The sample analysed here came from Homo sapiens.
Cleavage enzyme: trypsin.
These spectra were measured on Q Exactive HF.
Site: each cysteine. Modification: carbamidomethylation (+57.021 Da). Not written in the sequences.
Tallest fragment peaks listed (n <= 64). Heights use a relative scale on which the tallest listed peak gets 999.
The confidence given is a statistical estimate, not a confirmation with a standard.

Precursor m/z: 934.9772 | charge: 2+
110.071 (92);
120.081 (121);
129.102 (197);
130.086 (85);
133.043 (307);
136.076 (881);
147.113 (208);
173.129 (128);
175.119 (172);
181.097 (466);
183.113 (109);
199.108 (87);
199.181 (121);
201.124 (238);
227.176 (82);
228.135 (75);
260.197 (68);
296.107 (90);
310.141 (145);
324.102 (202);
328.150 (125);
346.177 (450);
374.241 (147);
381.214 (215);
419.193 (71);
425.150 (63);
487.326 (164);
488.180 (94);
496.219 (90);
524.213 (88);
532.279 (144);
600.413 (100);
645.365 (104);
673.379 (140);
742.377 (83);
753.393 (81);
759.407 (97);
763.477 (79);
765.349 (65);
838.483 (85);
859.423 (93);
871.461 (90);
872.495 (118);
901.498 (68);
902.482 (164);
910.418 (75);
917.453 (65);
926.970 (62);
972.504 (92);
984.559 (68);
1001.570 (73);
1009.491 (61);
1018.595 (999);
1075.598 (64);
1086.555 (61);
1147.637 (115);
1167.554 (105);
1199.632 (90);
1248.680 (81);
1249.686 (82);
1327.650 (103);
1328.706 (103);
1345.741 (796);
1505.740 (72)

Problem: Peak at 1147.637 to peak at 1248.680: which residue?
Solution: The gap comes to 101.043. The residue that fits is threonine (T), residue mass 101.048.

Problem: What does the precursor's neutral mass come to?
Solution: The calculation (m/z − 1.00728) × 2 returns 1867.940 Da.

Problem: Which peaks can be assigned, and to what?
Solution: y(1) = 147.113, y(2) = 260.197, y(3) = 374.241, y(4) = 487.326, y(5) = 600.413, y(6) = 763.477, y(9) = 1018.595, y(10) = 1147.637, y(11) = 1248.680, y(12) = 1345.741, y(12)^2 = 673.379, y(13)^2 = 753.393, b(2) = 201.124, b(4) = 524.213, y(1)-H2O = 129.102, y(1)-NH3 = 130.086, y(9)-NH3 = 1001.570, y(12)-NH3 = 1328.706, b(2)-H2O = 183.113, b(3)-H2O = 346.177, a(2) = 173.129, a(4) = 496.219, internal PT-H2O = 181.097, internal PT = 199.108, internal II-CO = 199.181, internal II = 227.176, internal IN = 228.135, internal YC-CO = 296.107, internal PTE-H2O = 310.141, internal YC = 324.102, internal PTE = 328.150, internal PGTY = 419.193, internal TYC = 425.150, internal CPTE = 488.180, internal PGTYI = 532.279, internal PGTYII = 645.365, imm(C(cam)) = 133.043, imm(Y) = 136.076, y(11)+i = 1249.686

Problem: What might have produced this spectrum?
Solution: VTYCPTEPGTYIINIK [0.99]

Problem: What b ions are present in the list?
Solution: b2 and b4.

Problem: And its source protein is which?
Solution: Filamin-C (FLNC, Q14315), residues 2098 to 2113.

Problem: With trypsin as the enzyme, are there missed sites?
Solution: None were missed.